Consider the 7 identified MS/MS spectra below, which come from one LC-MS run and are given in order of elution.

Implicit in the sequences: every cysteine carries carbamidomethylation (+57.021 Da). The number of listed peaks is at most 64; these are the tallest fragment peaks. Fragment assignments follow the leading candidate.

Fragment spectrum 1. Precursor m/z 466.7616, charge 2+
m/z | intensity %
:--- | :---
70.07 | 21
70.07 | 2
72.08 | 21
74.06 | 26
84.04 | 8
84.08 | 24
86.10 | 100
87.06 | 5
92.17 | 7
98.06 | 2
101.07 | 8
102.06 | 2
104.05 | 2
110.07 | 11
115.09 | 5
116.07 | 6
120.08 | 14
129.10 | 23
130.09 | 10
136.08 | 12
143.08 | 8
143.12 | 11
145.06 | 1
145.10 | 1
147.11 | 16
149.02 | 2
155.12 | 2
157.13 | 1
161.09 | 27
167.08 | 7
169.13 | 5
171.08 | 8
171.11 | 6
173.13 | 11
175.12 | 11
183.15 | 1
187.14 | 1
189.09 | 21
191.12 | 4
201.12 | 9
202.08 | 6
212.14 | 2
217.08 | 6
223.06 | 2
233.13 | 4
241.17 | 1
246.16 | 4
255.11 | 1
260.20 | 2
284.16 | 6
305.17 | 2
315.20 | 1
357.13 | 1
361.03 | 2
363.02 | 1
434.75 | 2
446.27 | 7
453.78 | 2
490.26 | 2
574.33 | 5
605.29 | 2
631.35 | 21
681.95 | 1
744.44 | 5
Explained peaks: 175.12 = y1 +R; 246.16 = y2 +A; 446.27 = y4 +SI; 574.33 = y5 +Q; 631.35 = y6 +G; 744.44 = y7 +L; 189.09 = b2 +TS; 171.08 = b2-18; 284.16 = b3-18; 74.06 = a1; 161.09 = a2; 143.12 = int(LG-28); 171.11 = int(LG); 173.13 = int(SL-28); 201.12 = int(SL); 84.04 = immonium Q-17; 86.10 = immonium L/I; 101.07 = immonium Q
Candidate peptides:
  TSLGQSIAR [0.99]
Monoisotopic mass: 931.5087 Da; Cleavages seen: 6 of 8; Protein's organism: Aliivibrio salmonicida; Order not fixed by the main ion series: T1-S2, S6-I7

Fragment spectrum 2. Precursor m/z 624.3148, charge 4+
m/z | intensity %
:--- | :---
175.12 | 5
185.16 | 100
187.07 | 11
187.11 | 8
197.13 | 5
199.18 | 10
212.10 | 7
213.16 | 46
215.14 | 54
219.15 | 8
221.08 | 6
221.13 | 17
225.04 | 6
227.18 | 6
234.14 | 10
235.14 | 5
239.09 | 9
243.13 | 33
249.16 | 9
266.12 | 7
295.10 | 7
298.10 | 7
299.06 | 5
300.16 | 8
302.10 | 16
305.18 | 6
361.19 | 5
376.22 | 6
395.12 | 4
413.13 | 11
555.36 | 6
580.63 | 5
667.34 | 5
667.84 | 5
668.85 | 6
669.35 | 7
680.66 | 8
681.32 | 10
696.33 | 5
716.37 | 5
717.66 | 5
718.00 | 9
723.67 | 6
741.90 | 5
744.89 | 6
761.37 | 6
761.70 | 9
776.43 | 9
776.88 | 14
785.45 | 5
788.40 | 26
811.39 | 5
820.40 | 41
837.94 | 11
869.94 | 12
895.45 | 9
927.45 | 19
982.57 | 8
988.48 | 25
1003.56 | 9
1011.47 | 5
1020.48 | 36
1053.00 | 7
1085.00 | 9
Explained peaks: 234.14 = y2 +SK; 305.18 = y3 +A; 376.22 = y4 +A; 681.32 = y7 +TGM[Oxidation]; 668.85 = y12^2+; 776.88 = y14^2+ +SE; 820.40 = y15^2+ +S; 869.94 = y16^2+ +V; 927.45 = y17^2+ +D; 1020.48 = y19^2+ +GE; 680.66 = y19^3+; 1085.00 = y20^2+ +E; 723.67 = y20^3+; 761.37 = y21^3+ +L; 213.16 = b2 +VI; 744.89 = y14-64^2+; 788.40 = y15-64^2+; 837.94 = y16-64^2+; 895.45 = y17-64^2+; 988.48 = y19-64^2+; 1011.47 = y19-18^2+; 1053.00 = y20-64^2+; 185.16 = a2; 187.07 = int(EG); 187.11 = int(VS); 199.18 = int(IL-28); 215.14 = int(LE-28); 227.18 = int(IL); 243.13 = int(LE); 300.16 = int(LEG); 302.10 = int(GED); 669.35 = y12^2+ M+1; 761.70 = y21^3+ M+1
Candidate peptides:
  VILEGEDVSSELRKEETGM[Oxidation]AASK [0.99]
Monoisotopic mass: 2493.2268 Da; Cleavages seen: 12 of 22; Protein's organism: Aliivibrio salmonicida; Order not fixed by the main ion series: V1-I2, G5-E6, S10-E11, L12-E16, T17-M19, S22-K23

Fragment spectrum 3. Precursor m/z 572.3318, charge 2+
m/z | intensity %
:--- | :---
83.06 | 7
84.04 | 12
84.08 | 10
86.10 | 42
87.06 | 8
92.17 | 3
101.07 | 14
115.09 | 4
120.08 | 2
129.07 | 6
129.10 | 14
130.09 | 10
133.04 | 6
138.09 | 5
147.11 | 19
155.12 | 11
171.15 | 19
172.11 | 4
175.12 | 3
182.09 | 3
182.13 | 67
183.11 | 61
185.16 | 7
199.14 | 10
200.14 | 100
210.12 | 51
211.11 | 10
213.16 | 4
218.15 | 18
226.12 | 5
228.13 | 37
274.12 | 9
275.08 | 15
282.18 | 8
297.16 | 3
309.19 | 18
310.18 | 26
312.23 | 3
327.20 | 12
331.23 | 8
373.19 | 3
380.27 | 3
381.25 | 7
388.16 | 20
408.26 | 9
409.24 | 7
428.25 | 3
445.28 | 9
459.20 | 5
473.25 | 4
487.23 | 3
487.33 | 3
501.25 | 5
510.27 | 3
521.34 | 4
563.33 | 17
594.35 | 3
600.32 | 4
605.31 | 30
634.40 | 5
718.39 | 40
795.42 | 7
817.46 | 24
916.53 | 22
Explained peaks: 147.11 = y1 +K; 218.15 = y2 +A; 331.23 = y3 +L; 445.28 = y4 +N; 605.31 = y5 +C; 718.39 = y6 +L; 817.46 = y7 +V; 916.53 = y8 +V; 228.13 = b2 +QV; 327.20 = b3 +V; 129.10 = y1-18; 130.09 = y1-17; 428.25 = y4-17; 210.12 = b2-18; 211.11 = b2-17; 309.19 = b3-18; 310.18 = b3-17; 408.26 = b4-18; 409.24 = b4-17; 521.34 = b5-18; 795.42 = b7-18; 101.07 = a1; 200.14 = a2; 563.33 = p-18^2+; 171.15 = int(VV-28); 185.16 = int(VL-28); 199.14 = int(VV); 213.16 = int(VL); 274.12 = int(LC); 275.08 = int(CN); 312.23 = int(VVL); 373.19 = int(VLC); 388.16 = int(LCN); 459.20 = int(CNLA); 487.23 = int(VLCN); 501.25 = int(LCNL); 84.04 = immonium Q-17; 84.08 = immonium K-17; 86.10 = immonium L/I; 87.06 = immonium N; 133.04 = immonium C(cam)
Candidate peptides:
  QVVVLCNLAK [0.99]
Monoisotopic mass: 1142.6482 Da; Cleavages seen: 8 of 9; Protein's organism: Aliivibrio salmonicida; Order not fixed by the main ion series: Q1-V2

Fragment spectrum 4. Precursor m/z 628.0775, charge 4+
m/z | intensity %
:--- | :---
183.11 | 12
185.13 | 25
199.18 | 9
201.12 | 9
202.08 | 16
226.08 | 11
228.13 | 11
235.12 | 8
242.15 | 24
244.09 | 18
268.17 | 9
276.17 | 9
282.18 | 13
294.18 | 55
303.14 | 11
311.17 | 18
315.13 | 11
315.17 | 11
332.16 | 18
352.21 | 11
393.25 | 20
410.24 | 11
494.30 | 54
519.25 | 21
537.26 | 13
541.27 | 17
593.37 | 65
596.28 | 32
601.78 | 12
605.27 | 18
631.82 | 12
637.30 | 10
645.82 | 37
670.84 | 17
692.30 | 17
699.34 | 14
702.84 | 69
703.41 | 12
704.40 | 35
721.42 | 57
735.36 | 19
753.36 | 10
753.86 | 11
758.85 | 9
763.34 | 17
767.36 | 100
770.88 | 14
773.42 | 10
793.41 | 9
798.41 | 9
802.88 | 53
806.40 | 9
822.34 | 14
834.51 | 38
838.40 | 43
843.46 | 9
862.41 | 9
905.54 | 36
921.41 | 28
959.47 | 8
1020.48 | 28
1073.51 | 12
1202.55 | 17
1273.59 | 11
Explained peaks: 294.18 = y2 +FK; 393.25 = y3 +V; 494.30 = y4 +T; 593.37 = y5 +V; 721.42 = y6 +Q; 834.51 = y7 +L; 905.54 = y8 +A; 185.13 = b2 +IA; 332.16 = b3 +M[Oxidation]; 793.41 = b7; 596.28 = b11^2+; 645.82 = b12^2+ +V; 702.84 = b13^2+ +N; 767.36 = b14^2+ +E; 802.88 = b15^2+ +A; 838.40 = b16^2+ +A; 276.17 = y2-18; 703.41 = y6-18; 704.40 = y6-17; 352.21 = y6-18^2+; 268.17 = b3-64; 1273.59 = b12-17; 758.85 = b14-17^2+; 183.11 = int(VT-18); 201.12 = int(VT); 226.08 = int(NE-18); 228.13 = int(QV); 235.12 = int(PH); 242.15 = int(LQ); 244.09 = int(NE); 315.13 = int(NEA)
Candidate peptides:
  IAM[Oxidation]PHARPEDGVNEAALQVTVFK [0.99]
Monoisotopic mass: 2508.2795 Da; Cleavages seen: 14 of 22; Protein's organism: Aliivibrio salmonicida; Order not fixed by the main ion series: I1-A2, P4-R7, P8-G11, F22-K23

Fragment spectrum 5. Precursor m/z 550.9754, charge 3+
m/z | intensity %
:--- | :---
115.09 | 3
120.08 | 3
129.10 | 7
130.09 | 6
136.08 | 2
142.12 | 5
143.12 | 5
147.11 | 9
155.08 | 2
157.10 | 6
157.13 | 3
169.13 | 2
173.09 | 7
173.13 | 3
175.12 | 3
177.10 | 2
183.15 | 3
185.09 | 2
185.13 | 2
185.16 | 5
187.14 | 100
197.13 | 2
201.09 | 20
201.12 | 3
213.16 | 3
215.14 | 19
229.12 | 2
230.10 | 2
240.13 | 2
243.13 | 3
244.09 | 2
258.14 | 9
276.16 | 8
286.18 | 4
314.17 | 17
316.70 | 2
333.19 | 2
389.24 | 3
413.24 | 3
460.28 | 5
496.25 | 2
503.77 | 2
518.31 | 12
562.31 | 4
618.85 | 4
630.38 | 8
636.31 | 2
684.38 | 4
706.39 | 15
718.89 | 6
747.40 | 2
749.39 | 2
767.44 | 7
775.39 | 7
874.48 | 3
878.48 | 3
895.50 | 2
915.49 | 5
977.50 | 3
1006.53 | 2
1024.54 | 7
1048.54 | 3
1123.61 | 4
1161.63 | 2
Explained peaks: 147.11 = y1 +K; 276.16 = y2 +E; 389.24 = y3 +I; 460.28 = y4 +A; 630.38 = y6 +GI; 767.44 = y7 +H; 895.50 = y8 +Q; 1024.54 = y9 +E; 1123.61 = y10 +V; 562.31 = y10^2+; 618.85 = y11^2+ +L; 718.89 = y13^2+ +AE; 215.14 = b2 +TI; 286.18 = b3 +A; 129.10 = y1-18; 130.09 = y1-17; 258.14 = y2-18; 1006.53 = y9-18; 503.77 = y9-18^2+; 197.13 = b2-18; 187.14 = a2; 157.13 = int(IA-28); 173.09 = int(AE-28); 185.13 = int(IA); 185.16 = int(LV-28); 201.09 = int(AE); 201.12 = int(VE-28); 213.16 = int(LV); 229.12 = int(VE); 243.13 = int(EL); 314.17 = int(IAE); 413.24 = int(AELV)
Candidate peptides:
  TIAELVEQHGIAIEK [0.99]
Monoisotopic mass: 1649.8988 Da; Cleavages seen: 12 of 14; Protein's organism: Aliivibrio salmonicida; Order not fixed by the main ion series: T1-I2, G10-I11
Probable second peptide in the scan: RFTLPCPAPLSAYR (3+, m/z 550.29): 175.12 = y1; 496.25 = y4; 518.31 = b4; 706.39 = y6; 775.39 = b6; 874.48 = y8

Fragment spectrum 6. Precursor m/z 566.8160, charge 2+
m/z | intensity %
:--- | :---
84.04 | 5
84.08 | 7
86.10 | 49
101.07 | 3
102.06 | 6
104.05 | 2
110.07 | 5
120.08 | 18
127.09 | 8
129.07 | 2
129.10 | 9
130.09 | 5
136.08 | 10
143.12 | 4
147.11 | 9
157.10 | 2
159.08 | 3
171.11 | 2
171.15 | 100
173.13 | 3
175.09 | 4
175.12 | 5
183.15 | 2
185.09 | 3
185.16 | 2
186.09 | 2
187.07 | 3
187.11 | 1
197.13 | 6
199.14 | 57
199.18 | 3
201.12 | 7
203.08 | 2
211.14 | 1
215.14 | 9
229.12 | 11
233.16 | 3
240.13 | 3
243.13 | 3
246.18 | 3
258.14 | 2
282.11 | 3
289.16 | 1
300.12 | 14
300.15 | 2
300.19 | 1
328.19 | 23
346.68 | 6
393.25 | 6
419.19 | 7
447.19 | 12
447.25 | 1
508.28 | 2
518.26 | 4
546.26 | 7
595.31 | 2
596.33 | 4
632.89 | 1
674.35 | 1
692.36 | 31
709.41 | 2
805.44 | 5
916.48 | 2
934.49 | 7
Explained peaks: 147.11 = y1 +K; 246.18 = y2 +V; 393.25 = y3 +F; 508.28 = y4 +D; 595.31 = y5 +S; 692.36 = y6 +P; 346.68 = y6^2+; 805.44 = y7 +I; 934.49 = y8 +E; 199.14 = b2 +VV; 328.19 = b3 +E; 129.10 = y1-18; 130.09 = y1-17; 674.35 = y6-18; 916.48 = y8-18; 171.15 = a2; 300.19 = a3; 157.10 = int(PS-28); 183.15 = int(IP-28); 185.09 = int(PS); 201.12 = int(VE-28); 211.14 = int(IP); 215.14 = int(EI-28); 229.12 = int(VE); 243.13 = int(EI); 282.11 = int(PSD-18); 300.12 = int(PSD); 447.19 = int(PSDF); 546.26 = int(PSDFV); 84.04 = immonium E-18; 84.08 = immonium K-17; 86.10 = immonium L/I; 102.06 = immonium E; 120.08 = immonium F
Candidate peptides:
  VVEIPSDFVK [0.99]
Monoisotopic mass: 1131.6176 Da; Cleavages seen: 8 of 9; Protein's organism: Aliivibrio salmonicida; Order not fixed by the main ion series: none

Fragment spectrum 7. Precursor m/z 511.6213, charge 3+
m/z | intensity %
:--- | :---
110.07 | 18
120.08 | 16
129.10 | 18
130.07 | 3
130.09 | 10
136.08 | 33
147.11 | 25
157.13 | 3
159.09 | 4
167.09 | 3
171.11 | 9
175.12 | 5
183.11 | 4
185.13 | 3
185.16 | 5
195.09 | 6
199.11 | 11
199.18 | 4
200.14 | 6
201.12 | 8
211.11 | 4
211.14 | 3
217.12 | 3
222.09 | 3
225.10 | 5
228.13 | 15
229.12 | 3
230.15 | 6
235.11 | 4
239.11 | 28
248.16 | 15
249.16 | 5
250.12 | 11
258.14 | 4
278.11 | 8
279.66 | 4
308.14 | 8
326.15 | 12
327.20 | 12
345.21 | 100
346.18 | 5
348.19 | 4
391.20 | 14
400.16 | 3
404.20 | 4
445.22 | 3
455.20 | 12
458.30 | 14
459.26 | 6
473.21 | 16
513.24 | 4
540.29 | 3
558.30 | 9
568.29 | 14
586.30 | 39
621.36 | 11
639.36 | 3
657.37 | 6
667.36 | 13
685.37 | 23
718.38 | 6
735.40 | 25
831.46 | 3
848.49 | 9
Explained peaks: 147.11 = y1 +K; 248.16 = y2 +T; 345.21 = y3 +P; 458.30 = y4 +L; 621.36 = y5 +Y; 735.40 = y6 +N; 848.49 = y7 +L; 239.11 = b2 +TH; 326.15 = b3 +S; 473.21 = b4 +F; 586.30 = b5 +L; 685.37 = b6 +V; 129.10 = y1-18; 130.09 = y1-17; 230.15 = y2-18; 327.20 = y3-18; 718.38 = y6-17; 831.46 = y7-17; 639.36 = y11-17^2+; 308.14 = b3-18; 455.20 = b4-18; 568.29 = b5-18; 667.36 = b6-18; 445.22 = a4; 558.30 = a5; 657.37 = a6; 171.11 = int(PT-28); 199.11 = int(PT); 200.14 = int(LN-28); 211.14 = int(LP); 225.10 = int(HS); 228.13 = int(LN); 235.11 = int(SF); 250.12 = int(NY-28); 278.11 = int(NY); 348.19 = int(SFL); 391.20 = int(LNY); 110.07 = immonium H; 120.08 = immonium F; 136.08 = immonium Y
Candidate peptides:
  THSFLVLNYLPTK [0.99]
Monoisotopic mass: 1531.8399 Da; Cleavages seen: 11 of 12; Protein's organism: Aliivibrio salmonicida; Order not fixed by the main ion series: T1-H2

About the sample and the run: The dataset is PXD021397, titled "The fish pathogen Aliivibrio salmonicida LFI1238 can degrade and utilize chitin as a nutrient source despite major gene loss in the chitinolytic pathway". The sample analysed here came from Aliivibrio salmonicida LFI1238. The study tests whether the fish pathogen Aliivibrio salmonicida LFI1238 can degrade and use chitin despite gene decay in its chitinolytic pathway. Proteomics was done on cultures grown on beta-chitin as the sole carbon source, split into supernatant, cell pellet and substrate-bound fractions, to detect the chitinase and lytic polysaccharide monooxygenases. Recorded for this sample: strain: LFI1238; medium: minimal medium with 1% beta-chitin as sole carbon source; time: mid-exponential phase. enzyme=trypsin. Run on Q Exactive, fragmented with HCD.